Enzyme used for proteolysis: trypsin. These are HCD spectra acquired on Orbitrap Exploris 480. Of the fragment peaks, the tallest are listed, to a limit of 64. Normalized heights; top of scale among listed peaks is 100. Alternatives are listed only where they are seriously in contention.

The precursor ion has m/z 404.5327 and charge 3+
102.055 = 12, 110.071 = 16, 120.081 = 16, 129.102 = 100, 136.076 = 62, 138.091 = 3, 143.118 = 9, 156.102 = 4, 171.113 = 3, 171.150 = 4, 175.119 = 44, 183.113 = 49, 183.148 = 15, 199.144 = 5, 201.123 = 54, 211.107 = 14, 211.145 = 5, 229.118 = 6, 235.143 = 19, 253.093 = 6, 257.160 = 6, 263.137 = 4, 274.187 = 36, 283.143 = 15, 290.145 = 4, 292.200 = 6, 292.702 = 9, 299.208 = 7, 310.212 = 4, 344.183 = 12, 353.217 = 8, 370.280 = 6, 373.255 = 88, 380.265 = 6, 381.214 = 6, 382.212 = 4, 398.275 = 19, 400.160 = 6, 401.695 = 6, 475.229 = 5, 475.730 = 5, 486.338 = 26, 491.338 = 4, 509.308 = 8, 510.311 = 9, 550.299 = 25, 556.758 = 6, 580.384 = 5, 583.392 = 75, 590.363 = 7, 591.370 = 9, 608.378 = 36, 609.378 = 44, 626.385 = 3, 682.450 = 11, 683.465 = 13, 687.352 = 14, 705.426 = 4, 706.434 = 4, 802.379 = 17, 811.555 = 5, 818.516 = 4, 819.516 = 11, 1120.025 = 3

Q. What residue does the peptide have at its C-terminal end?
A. R, arginine.

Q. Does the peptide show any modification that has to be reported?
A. No, nothing to report.

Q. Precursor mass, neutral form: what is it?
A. The expression (m/z − 1.00728) × 3 evaluates to 1210.576 Da.

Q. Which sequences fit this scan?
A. VYFDHFLDR
Reliability: high, 99%

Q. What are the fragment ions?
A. y1+ (175.119), y2+ (290.145), y4+ (550.299), y5+ (687.352), y5++ (344.183), y6+ (802.379), y6++ (401.695), y7++ (475.229), y8++ (556.758), b2+ (263.137), a2+ (235.143), a3+ (382.212), FDH internal (400.160), H immonium (110.071), F immonium (120.081), Y immonium (136.076), y7++ M+1 (475.730)
Apparently also in the isolation window: EVGLKVPLVVR, charge 3, m/z 403.59; its peaks: b2+ (229.118), y2+ (274.187), y3+ (373.255), y4+ (486.338), y5+ (583.392), b6+ (626.385)